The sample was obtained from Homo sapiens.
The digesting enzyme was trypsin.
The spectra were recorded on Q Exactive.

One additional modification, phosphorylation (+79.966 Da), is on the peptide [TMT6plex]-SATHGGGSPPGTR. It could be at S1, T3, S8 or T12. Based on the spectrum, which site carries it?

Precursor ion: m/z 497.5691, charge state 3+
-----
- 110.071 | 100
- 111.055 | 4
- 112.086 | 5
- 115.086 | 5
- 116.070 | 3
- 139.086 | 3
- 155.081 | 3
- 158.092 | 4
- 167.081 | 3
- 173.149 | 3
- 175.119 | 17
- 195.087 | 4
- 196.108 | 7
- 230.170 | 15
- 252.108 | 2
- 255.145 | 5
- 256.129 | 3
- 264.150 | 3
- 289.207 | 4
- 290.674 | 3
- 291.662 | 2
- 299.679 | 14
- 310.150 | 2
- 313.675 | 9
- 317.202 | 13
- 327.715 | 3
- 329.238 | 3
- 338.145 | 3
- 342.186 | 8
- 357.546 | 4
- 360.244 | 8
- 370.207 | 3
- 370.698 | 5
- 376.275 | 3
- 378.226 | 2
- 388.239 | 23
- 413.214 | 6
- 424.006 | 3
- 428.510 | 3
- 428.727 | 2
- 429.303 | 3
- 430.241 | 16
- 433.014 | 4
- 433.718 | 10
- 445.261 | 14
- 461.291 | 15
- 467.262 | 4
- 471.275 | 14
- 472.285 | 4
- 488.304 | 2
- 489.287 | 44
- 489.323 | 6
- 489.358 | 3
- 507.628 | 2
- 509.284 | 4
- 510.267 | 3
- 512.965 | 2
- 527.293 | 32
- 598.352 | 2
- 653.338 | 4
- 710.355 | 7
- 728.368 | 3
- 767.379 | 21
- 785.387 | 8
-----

What is seen for y5^2+ at 264.150, y4 at 430.241 and y5 at 527.293 fits S8 and does not fit T12. The signal assigned to b4^2+ at 313.675, b5^2+ at 342.186 and b3 at 489.287 is compatible with S8 and not with T3. The ions b1 at 317.202, b2 at 388.239 and b3 at 489.287 fit S8 and not S1. site: S8 | peptide: [TMT6plex]-SATHGGGS[Phospho]PPGTR.

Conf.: secure, 99%
Interpreted peaks: [(110.071, "imm. H"), (112.086, "imm. R-NH3"), (155.081, "internal PG"), (158.092, "y1-NH3"), (175.119, "y1"), (195.087, "internal HG"), (230.170, "tag ion"), (252.108, "internal HGG"), (255.145, "y5-H2O^2+"), (256.129, "internal PGT"), (264.150, "y5^2+"), (289.207, "a1"), (310.150, "internal ATH"), (313.675, "b4^2+"), (317.202, "b1"), (342.186, "b5^2+"), (360.244, "a2"), (370.698, "b6^2+"), (388.239, "b2"), (413.214, "y4-NH3"), (430.241, "y4"), (433.718, "b8-H3PO4^2+"), (461.291, "a3"), (471.275, "b3-H2O"), (489.287, "b3"), (509.284, "y5-H2O"), (510.267, "y5-NH3"), (527.293, "y5"), (653.338, "y7-H3PO4"), (710.355, "y8-H3PO4"), (767.379, "y9-H3PO4")]